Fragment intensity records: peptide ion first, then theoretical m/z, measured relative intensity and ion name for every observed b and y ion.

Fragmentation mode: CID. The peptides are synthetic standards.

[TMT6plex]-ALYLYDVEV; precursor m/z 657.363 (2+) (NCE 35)
247.1288 20 y2
301.2073 8 b1
414.2914 8 b2
461.2242 8 y4
577.3547 12 b3
624.2875 16 y5
690.4388 20 b4
737.3716 4 y6
853.5021 32 b5
968.5291 44 b6
1067.5974 100 b7
1196.6400 8 b8

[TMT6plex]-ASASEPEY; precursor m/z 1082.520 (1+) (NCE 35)
388.2393 12 b2
408.1765 4 y3
459.2765 17 b3
546.3085 25 b4
675.3511 100 b5
772.4039 3 b6
901.4465 13 b7

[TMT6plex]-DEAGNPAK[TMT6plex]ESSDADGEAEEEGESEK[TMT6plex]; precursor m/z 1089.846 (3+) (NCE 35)
345.1971 7 b1
376.2757 5 y1
474.2397 8 b2
505.3183 3 y2
545.2769 3 b3
592.3503 10 y3
602.2983 3 b4
621.3481 13 b8(2+)
685.8694 18 b9(2+)
716.3412 14 b5
721.3929 4 y4
729.3854 5 b10(2+)
772.9015 3 b11(2+)
778.4144 23 y5
813.3940 3 b6
830.4149 90 b12(2+)
865.9335 12 b13(2+)
884.4312 4 b7
905.8868 3 y15(2+)
907.4570 13 y6
923.4470 100 b14(2+)
949.4028 1 y16(2+)
951.9577 5 b15(2+)
1013.9241 4 y17(2+)
1016.4790 24 b16(2+)
1036.4996 28 y7
1051.9976 11 b17(2+)
1116.5188 10 b18(2+)
1165.5422 8 y8
1181.0402 15 b19(2+)
1192.5531 6 y18(2+)
1228.0717 2 y19(2+)
1236.5793 21 y9
1241.6890 2 b8
1245.5614 24 b20(2+)
1274.0721 3 b21(2+)
1276.5980 28 y20(2+)
1333.6195 4 y21(2+)
1338.5935 17 b22(2+)
1362.1302 8 y22(2+)
1365.6219 2 y10
1370.7316 3 b9
1397.6488 11 y23(2+)
1422.6433 77 y11
1446.6307 12 b24(2+)
1457.7637 1 b10
1462.1700 15 y24(2+)
1537.6703 9 y12
1608.7074 26 y13
1659.8226 3 b12
1723.7344 2 y14
1730.8597 1 b13
1810.7664 3 y15
1845.8867 4 b14
1897.7985 3 y16

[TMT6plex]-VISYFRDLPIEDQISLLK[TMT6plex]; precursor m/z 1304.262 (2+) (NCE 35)
376.2757 5 y1
442.3227 2 b2
489.3598 9 y2
529.3547 2 b3
602.4438 6 y3
689.4759 17 y4
692.4180 2 b4
781.9426 2 b11(2+)
802.5599 5 y5
839.4865 12 b5
903.4854 7 b13(2+)
930.6185 51 y6
958.5563 2 y14(2+)
960.0274 6 b14(2+)
995.5876 7 b6
1003.5435 8 b15(2+)
1040.0880 3 y15(2+)
1045.6455 21 y7
1060.0854 8 b16(2+)
1083.6040 3 y16(2+)
1110.6145 57 b7
1116.6276 14 b17(2+)
1140.1461 6 y17(2+)
1174.6881 7 y8
1223.6986 20 b8
1287.7721 4 y9
1320.7513 1 b9
1384.8250 28 y10
1433.8354 8 b10
1497.9089 45 y11
1562.8781 25 b11
1612.9359 8 y12
1677.9049 100 b12
1769.0370 2 y13
1805.9635 6 b13
1916.1055 2 y14
1919.0476 15 b14

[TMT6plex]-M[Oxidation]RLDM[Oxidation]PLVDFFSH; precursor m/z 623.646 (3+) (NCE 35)
243.1088 18 y2
381.2125 55 b4(2+)
537.2456 36 y4
609.3328 27 b8(2+)
612.2737 9 y10(2+)
666.8463 100 b9(2+)
740.3805 64 b10(2+)
813.9147 91 b11(2+)
857.4307 91 b12(2+)
1108.5132 18 y9

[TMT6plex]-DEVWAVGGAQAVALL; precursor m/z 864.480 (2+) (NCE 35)
573.3082 3 b3
614.3872 4 y6
685.4243 6 y7
742.4457 76 y8
759.3875 5 b4
799.4672 100 y9
830.4246 6 b5
898.5356 3 y10
929.4930 16 b6
969.5728 2 y11
986.5145 3 b7
1043.5359 1 b8
1114.5730 4 b9
1155.6521 3 y12
1242.6316 2 b10
1313.6687 2 b11
1412.7372 1 b12

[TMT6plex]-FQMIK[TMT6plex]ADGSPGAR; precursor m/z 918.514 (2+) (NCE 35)
330.1590 1 y7(2+)
377.2386 5 b1
400.2303 7 y4
487.2623 2 y5
505.2972 6 b2
544.2838 85 y6
589.3620 2 b6(2+)
600.8485 2 y10(2+)
636.3377 10 b3
646.8755 15 b7(2+)
659.3107 5 y7
675.3862 1 b8(2+)
718.9022 6 b9(2+)
730.3478 10 y8
749.4218 7 b4
767.4286 1 b10(2+)
795.9393 2 b11(2+)
831.4579 9 b12(2+)
1087.6057 8 y9
1106.6797 9 b5
1177.7168 6 b6
1200.6898 5 y10
1292.7437 100 b7
1331.7303 5 y11
1349.7651 2 b8
1436.7972 6 b9
1459.7888 5 y12
1661.9086 5 b12

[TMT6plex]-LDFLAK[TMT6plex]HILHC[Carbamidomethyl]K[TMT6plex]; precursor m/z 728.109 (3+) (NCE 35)
337.1863 3 y3(2+)
343.2543 16 b1
376.2757 25 y1
450.2704 5 y5(2+)
458.2812 40 b2
518.7998 6 y6(2+)
536.3064 35 y2
573.8680 32 b6(2+)
605.3496 12 b3
642.3975 100 b7(2+)
673.3653 64 y3
697.4288 38 y7(2+)
698.9395 90 b8(2+)
718.4337 61 b4
732.9473 4 y8(2+)
755.4815 51 b9(2+)
786.4493 61 y4
789.4708 19 b5
824.0110 16 b10(2+)
863.0236 82 y10(2+)
899.5334 19 y5
904.0263 17 b11(2+)
920.5370 51 y11(2+)
1036.5923 12 y6
1146.7288 4 b6
1283.7876 6 b7
1396.8717 3 b8
1509.9557 4 b9

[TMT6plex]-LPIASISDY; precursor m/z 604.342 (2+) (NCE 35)
182.0812 11 y1
297.1081 21 y2
343.2543 20 b1
384.1401 50 y3
497.2242 19 y4
553.3911 38 b3
584.2562 20 y5
624.4282 38 b4
655.2933 23 y6
711.4603 41 b5
824.5443 100 b6
865.4302 16 y8
911.5764 35 b7
1026.6033 45 b8

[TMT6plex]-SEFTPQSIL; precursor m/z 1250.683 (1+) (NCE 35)
446.2448 18 b2
557.3293 6 y5
593.3132 30 b3
658.3770 2 y6
694.3609 100 b4
791.4137 1 b5
919.4723 30 b6
1006.5043 53 b7
1119.5884 79 b8

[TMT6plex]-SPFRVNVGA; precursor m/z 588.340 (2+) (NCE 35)
246.1448 1 y3
308.1823 1 y6(2+)
317.2022 49 b1
359.2159 23 b4(2+)
360.1878 2 y4
408.7501 6 b5(2+)
414.2550 2 b2
430.2429 5 y8(2+)
459.2562 2 y5
465.7716 45 b6(2+)
515.3058 23 b7(2+)
543.8165 59 b8(2+)
561.3234 16 b3
615.3573 2 y6
717.4245 4 b4
762.4257 2 y7
816.4929 2 b5
859.4785 100 y8
930.5359 6 b6
1029.6042 2 b7

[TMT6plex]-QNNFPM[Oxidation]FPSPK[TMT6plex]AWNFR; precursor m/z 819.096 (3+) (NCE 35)
322.1874 3 y2
358.2288 17 b1
436.2303 7 y3
472.2717 12 b2
574.3323 38 y7(2+)
586.3146 42 b3
617.8483 7 y8(2+)
622.3096 13 y4
666.3747 100 y9(2+)
693.3467 13 y5
733.3831 91 b4
739.9089 38 y10(2+)
830.4358 61 b5
861.9530 38 y12(2+)
881.9712 7 b11(2+)
917.4897 7 b12(2+)
935.4872 13 y13(2+)
977.4712 14 b6
992.5087 10 y14(2+)
1010.5294 9 b13(2+)
1049.5302 23 y15(2+)
1050.6046 14 y6
1067.5509 9 b14(2+)
1124.5397 14 b7
1141.0851 14 b15(2+)
1147.6573 22 y7
1234.6895 10 y8
1308.6244 4 b9
1331.7422 41 y9
1478.8105 6 y10